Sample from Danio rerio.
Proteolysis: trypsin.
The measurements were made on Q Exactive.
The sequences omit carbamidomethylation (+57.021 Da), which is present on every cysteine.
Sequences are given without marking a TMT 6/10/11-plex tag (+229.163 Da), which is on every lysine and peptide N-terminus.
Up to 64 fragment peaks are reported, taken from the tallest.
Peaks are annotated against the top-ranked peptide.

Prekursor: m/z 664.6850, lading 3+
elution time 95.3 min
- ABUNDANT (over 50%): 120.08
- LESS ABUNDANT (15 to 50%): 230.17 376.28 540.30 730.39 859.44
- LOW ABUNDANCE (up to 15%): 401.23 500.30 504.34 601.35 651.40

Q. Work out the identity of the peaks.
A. 376.28 -> y1 | 504.34 -> y2 | 651.40 -> y3 | 401.23 -> b2 | 500.30 -> b3 | 601.35 -> b4 | 730.39 -> b5 | 859.44 -> b6 | 120.08 -> immonium F | 230.17 -> whole tag

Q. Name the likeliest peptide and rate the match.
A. GNVTEEFSTFFQK - 0.99